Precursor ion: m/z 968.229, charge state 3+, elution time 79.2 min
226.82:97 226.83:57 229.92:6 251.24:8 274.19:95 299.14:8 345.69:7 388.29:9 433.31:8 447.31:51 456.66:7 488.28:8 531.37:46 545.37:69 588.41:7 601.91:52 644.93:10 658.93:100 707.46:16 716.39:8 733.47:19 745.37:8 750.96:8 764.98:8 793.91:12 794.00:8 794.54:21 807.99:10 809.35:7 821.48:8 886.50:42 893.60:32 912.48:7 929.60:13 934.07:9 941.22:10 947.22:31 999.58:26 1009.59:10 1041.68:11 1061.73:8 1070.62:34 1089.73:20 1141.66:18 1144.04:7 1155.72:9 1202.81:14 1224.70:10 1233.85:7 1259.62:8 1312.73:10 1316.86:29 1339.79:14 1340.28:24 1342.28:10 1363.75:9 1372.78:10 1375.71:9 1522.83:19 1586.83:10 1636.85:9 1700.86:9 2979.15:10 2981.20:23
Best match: [TMTpro]-GK[TMTpro]VPVINPNSM[Oxidation]AALGIEVVDVR
Estimated confidence: 99%
Modified residues: a TMTpro tag on the N-terminus, a TMTpro tag on K2 and oxidation on M11 | Molecular formula: C116[13C]14H222N30[15N]4O37S | Matched intensity: 58% | Bonds covered: 15 of 21 | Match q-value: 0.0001 | Neutral mass: 2901.665 Da | Stretches of unproven order: G1-K2, P4-V5, G15-I16, E17-V18, V19-D20, V21-R22
Peak identities: y2 (274.19) | internal-PNS (299.14) | b3++ (447.31) | y4 (488.28) | b5++ (545.37) | b6++ (601.91) | b7++ (658.93) | b8++ (707.46) | y6 (716.39) | y14++ (745.37) | y15++ (793.91) | b2 (794.54) | b10++ (807.99) | y8 (886.50) | b3 (893.60) | y9 (999.58) | a5 (1061.73) | y10 (1070.62) | b5 (1089.73) | y11 (1141.66) | b6 (1202.81) | y12-CH4SO (1224.70) | b7 (1316.86) | y13 (1375.71) | y15-CH4SO (1522.83) | y15 (1586.83) | y16-CH4SO (1636.85) | y16 (1700.86)

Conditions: Digest: trypsin. Instrument of acquisition: Orbitrap Fusion Lumos.